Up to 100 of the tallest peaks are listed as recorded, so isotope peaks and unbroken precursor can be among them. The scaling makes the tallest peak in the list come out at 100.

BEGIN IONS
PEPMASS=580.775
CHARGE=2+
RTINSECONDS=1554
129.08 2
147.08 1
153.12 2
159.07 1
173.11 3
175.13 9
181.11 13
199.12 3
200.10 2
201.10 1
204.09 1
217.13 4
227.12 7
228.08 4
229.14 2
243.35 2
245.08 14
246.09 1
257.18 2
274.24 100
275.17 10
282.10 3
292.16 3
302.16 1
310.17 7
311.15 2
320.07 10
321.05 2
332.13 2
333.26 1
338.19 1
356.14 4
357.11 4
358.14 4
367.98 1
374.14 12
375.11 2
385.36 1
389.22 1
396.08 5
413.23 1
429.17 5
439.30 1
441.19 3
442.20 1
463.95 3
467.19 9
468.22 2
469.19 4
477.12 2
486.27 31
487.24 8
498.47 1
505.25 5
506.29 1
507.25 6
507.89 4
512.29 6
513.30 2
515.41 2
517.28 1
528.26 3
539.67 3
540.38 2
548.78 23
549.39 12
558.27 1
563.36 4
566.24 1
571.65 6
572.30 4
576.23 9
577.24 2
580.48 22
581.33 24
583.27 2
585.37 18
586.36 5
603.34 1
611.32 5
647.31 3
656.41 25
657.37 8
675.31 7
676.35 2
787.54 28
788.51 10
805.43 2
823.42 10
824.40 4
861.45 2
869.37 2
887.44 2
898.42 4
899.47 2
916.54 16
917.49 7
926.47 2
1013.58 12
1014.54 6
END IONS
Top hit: M[Oxidation]PEMAVPDVR (near certain)
Cleavages seen: 8 of 9
Organism: Mus musculus
Observed mass: 1159.535 Da
Order not fixed by the main ion series: P7-D8
Marked peaks: 175.13 (y1), 217.13 (a2), 227.12 (b2-H2O), 245.08 (b2), 257.18 (y2-NH3), 274.24 (y2), 356.14 (b3-H2O), 374.14 (b3), 375.11 (b3 13C), 469.19 (y4-NH3), 486.27 (y4), 505.25 (b4), 506.29 (b4 13C), 507.25 (y9++), 576.23 (b5), 577.24 (b5 13C), 585.37 (y5), 586.36 (y5 13C), 647.31 (a6), 656.41 (y6), 675.31 (b6), 676.35 (b6 13C), 787.54 (y7), 788.51 (y7 13C), 869.37 (b8-H2O), 898.42 (y8-H2O), 916.54 (y8), 917.49 (y8 13C), 1013.58 (y9), 1014.54 (y9 13C)

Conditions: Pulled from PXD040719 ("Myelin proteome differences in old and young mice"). The sample was sourced from Mus musculus. Experimental condition: strain: C57BL/6J; material: sciatic nerve myelin fraction (pooled nerves); extract: myelin isolated by sucrose gradient ultracentrifugation. The digesting enzyme was trypsin. Peptides were fragmented with HCD and the spectra were recorded on Orbitrap Fusion Lumos. MS2 resolution: low (0.5 m/z tolerance).